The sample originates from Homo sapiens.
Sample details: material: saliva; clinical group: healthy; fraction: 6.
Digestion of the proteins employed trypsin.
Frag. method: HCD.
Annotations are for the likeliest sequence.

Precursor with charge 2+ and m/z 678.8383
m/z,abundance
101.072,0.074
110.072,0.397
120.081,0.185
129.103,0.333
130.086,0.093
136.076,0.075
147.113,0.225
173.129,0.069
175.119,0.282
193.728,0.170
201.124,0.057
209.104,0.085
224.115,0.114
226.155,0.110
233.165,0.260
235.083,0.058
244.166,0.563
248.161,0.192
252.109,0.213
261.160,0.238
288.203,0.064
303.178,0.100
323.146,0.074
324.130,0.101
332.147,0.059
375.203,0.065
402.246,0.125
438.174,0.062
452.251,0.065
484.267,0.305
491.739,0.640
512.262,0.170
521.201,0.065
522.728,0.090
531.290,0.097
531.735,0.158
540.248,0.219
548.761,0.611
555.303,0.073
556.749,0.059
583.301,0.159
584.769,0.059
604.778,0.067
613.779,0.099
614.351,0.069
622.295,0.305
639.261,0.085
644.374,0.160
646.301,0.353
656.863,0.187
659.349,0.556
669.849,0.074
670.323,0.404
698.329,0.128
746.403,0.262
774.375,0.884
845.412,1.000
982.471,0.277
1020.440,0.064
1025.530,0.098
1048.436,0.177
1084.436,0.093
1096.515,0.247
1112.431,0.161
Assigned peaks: 101.072 (immonium Q) | 110.072 (immonium H) | 120.081 (immonium F) | 175.119 (y1) | 209.104 (int(HA)) | 224.115 (int(NH-CO)) | 233.165 (a2) | 252.109 (int(NH)) | 261.160 (b2) | 303.178 (y2) | 323.146 (int(NHA)) | 324.130 (int(HAN[Deamidated])) | 375.203 (b3) | 402.246 (y3) | 438.174 (int(NHAN[Deamidated])) | 484.267 (a4) | 491.739 (y8 2+) | 512.262 (b4) | 531.290 (y4) | 540.248 (y9-NH3 2+) | 548.761 (y9 2+) | 555.303 (a5) | 583.301 (b5) | 613.779 (y10-NH3 2+) | 622.295 (y10 2+) | 659.349 (y5) | 670.323 (prec-NH3 2+) | 698.329 (b6) | 774.375 (y6) | 845.412 (y7) | 982.471 (y8) | 1096.515 (y9)
Best hit: LFNHAN[Deamidated]QEVQR (99%)
Elemental formula: C58H89N19O19
Theoretical neutral mass: 1355.6582 Da
Intensity explained: 66%
Bonds covered: 10 of 10
From protein: Plakophilin-3 (PKP3, Q9Y446)
Species: Homo sapiens
Stretches of unproven order: none